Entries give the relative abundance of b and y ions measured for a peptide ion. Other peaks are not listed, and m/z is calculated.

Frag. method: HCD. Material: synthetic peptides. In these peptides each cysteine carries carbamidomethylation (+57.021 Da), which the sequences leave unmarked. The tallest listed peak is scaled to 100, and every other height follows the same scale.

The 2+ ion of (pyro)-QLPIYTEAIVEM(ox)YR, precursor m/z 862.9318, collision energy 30
175.119; 11 y1
322.176; 64 b3
338.182; 14 y2
435.260; 86 b4
485.218; 18 y3
598.324; 42 b5
614.260; 53 y4
645.805; 3 y10++
699.371; 18 b6
713.329; 76 y5
750.874; 21 y12++
826.413; 40 y6
828.414; 4 b7
897.450; 59 y7
899.451; 23 b8
1026.492; 60 y8
1127.540; 100 y9
1290.604; 49 y10

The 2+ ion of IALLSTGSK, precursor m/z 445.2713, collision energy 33
147.113; 10 y1
185.128; 76 b2
234.145; 13 y2
291.166; 31 y3
298.213; 15 b3
392.214; 40 y4
479.246; 100 y5
592.330; 77 y6
705.414; 100 y7
776.451; 80 y8

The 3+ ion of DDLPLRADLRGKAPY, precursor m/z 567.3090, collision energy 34
182.081; 4 y1
231.061; 12 b2
279.134; 60 y2
344.145; 2 b3
350.171; 4 y3
402.740; 100 y7++
535.287; 1 y5
573.823; 1 y10++
583.320; 2 b10++
630.365; 2 y11++
675.878; 16 b12++
678.891; 42 y12++
711.397; 16 b13++
735.433; 8 y13++
781.420; 4 b7
792.946; 2 y14++
804.473; 2 y7
896.447; 38 b8

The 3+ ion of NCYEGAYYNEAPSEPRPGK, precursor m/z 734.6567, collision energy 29
147.113; 3 y1
204.134; 1 y2
275.081; 32 b2
277.674; 2 y5++
301.187; 4 y3
434.238; 28 y8++
438.144; 13 b3
469.756; 7 y9++
554.341; 29 y5
567.187; 5 b4
591.299; 3 y11++
672.831; 4 y12++
683.383; 3 y6
695.245; 6 b6
754.362; 9 y13++
770.416; 8 y7
789.881; 4 y14++
818.392; 18 y15++
858.309; 9 b7
867.468; 100 y8
882.913; 13 y16++
938.505; 20 y9
964.445; 24 y17++
1021.372; 4 b8
1067.548; 7 y10
1135.415; 2 b9
1181.591; 10 y11
1264.458; 1 b10
1344.654; 4 y12
1507.718; 2 y13

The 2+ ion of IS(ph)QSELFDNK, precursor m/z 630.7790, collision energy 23
147.113; 16 y1
261.156; 100 y2
281.090; 39 b2
376.183; 82 y3
409.148; 5 b3
490.738; 16 y8++
523.251; 97 y4
574.237; 6 y9++
625.223; 25 b5
636.335; 78 y5
738.307; 8 b6
765.378; 47 y6
852.410; 85 y7
885.375; 7 b7
980.468; 50 y8
1000.402; 16 b8
1147.467; 52 y9